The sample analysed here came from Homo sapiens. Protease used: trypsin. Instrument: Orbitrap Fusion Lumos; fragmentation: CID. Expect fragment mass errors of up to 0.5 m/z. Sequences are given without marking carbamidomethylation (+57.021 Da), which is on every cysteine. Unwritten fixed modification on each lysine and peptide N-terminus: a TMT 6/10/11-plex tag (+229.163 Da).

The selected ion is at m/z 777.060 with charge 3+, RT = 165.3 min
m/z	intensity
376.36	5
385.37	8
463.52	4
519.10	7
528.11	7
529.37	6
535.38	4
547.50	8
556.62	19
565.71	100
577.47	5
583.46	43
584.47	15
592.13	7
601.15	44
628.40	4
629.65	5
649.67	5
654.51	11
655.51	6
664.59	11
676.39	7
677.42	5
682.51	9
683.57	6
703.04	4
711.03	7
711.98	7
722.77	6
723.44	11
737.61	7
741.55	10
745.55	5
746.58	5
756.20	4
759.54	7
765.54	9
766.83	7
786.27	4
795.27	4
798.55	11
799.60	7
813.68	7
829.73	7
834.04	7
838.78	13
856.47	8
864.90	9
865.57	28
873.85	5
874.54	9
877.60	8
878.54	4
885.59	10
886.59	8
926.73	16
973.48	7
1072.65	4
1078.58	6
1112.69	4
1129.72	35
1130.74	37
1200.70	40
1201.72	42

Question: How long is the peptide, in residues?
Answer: A total of 21 residues.

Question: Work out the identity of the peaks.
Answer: [(385.37, "y3"), (583.46, "y5"), (654.51, "y6"), (741.55, "y7"), (798.55, "y8"), (885.59, "y9"), (1129.72, "y11"), (565.71, "y11++"), (629.65, "y13++"), (737.61, "y15++"), (535.38, "b3"), (682.51, "b4"), (856.47, "b6"), (1072.65, "b8"), (838.78, "b15++"), (601.15, "y12++ or b10++"), (1200.70, "y12 or b10"), (584.47, "y5 isotope")]

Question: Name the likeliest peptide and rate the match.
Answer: ASFFSSSEGAPFSGSAPTPLR
Match probability: 0.99
Runners-up: n/a

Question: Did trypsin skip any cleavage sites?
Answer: Zero.

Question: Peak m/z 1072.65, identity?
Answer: The m/z 1072.65 peak is b8, meaning the first 8 residues (ASFFSSSE), charge 1+.